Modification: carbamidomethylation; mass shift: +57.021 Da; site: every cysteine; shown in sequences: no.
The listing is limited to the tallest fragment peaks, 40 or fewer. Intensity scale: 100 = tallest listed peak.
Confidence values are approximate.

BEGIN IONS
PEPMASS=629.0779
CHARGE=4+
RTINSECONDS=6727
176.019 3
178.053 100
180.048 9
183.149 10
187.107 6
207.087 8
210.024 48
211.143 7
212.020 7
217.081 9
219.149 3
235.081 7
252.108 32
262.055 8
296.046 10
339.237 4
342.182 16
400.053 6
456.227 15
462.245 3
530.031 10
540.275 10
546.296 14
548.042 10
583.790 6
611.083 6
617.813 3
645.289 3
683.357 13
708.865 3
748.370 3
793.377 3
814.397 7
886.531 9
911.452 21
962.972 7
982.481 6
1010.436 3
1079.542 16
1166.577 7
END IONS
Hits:
- HNPLKPLSMTDLSPAPMHGSNLR [probable]
Chemical formula: C108H177N33O32S2
Calculated mass: 2512.2679 Da
Precursor error: +5.8 ppm
Matched intensity: 40%
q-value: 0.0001
Species: Arabidopsis thaliana
Order not fixed by the main ion series: H1-N2, P3-L4, K5-M9, T10-D11, G19-R23
Peak assignments: b_2 252.108; y_8 911.452; y_6++ 342.182; y_10 1079.542; y_8++ 456.227; y_5 546.296; y_6 683.357; y_10++ 540.275; b_2-NH3 235.081; y_11 1166.577; y_7 814.397; y_11++ 583.790; y_9 982.481; internal-PLK 339.237; b_13-H2O++ 708.865; b_11++ 617.813; internal-PLSMTD 645.289; y_14++ 748.370; b_4 462.245

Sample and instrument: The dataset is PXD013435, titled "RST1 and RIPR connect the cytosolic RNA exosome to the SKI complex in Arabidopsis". The material is from Arabidopsis thaliana. Sample details: strain: Col-0; material: flower buds. For digestion, trypsin was used. The instrument used was Q Exactive.